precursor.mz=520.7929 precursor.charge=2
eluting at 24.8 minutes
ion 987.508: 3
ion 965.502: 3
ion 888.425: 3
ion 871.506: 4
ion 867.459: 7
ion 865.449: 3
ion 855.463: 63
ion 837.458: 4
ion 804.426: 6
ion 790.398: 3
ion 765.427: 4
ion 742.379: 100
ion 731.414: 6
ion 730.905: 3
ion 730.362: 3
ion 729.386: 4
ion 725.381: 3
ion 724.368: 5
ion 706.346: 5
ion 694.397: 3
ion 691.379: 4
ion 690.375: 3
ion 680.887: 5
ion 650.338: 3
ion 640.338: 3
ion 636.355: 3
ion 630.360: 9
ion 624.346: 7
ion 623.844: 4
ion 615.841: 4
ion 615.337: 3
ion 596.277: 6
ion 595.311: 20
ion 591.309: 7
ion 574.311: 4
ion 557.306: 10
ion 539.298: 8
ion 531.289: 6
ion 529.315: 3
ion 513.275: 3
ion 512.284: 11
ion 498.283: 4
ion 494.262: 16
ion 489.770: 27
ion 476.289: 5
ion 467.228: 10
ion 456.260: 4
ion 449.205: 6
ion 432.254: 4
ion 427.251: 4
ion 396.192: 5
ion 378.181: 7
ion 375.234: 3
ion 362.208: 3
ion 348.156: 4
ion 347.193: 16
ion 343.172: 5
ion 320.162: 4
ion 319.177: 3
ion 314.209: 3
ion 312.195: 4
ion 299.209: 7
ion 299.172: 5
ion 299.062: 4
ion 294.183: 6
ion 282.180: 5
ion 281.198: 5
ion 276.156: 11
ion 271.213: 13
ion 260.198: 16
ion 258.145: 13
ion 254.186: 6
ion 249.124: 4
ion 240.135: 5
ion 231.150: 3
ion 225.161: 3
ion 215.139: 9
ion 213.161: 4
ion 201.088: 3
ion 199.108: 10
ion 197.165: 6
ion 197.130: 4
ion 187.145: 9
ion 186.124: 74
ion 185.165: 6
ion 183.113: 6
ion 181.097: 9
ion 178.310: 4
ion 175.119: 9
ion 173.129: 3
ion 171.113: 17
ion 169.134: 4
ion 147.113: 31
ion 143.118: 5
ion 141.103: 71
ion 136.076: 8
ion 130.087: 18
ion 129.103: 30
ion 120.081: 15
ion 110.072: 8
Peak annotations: 120.081 (immonium F), 129.103 (y1-H2O), 130.087 (y1-NH3), 147.113 (y1), 186.124 (b1), 201.088 (internal AE), 249.124 (internal FT), 258.145 (y2-H2O), 271.213 (a2), 276.156 (y2), 281.198 (b2-H2O), 282.180 (b2-NH3), 299.209 (b2), 320.162 (internal TFA), 347.193 (y3), 348.156 (internal FAE), 362.208 (internal IFT), 378.181 (internal FTF-H2O), 396.192 (internal FTF), 449.205 (internal TFAE), 467.228 (internal FTFA), 494.262 (y4), 512.284 (precursor-NH3++), 529.315 (b4-H2O), 595.311 (y5), 694.397 (b5), 724.368 (y6-H2O), 742.379 (y6), 765.427 (b6), 837.458 (y7-H2O), 855.463 (y7)
Candidate: (cam)-KIFTFAEK
Conf.: 55%
Alternatives: K(cam)IFTFAEK, 30%
Same sequence; the site is what is uncertain.

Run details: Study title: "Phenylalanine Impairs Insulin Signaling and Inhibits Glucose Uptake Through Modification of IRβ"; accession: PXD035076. The sample analysed here came from Homo sapiens. Sample details: strain: HepG2; material: cells; genotype: ectopic expression of FLAG-tagged insulin receptor; extract: anti-FLAG immunoprecipitation of insulin receptor, on-bead trypsin digest. The digest was prepared with trypsin. MS2 spectra: HCD, acquired on Orbitrap Fusion Lumos.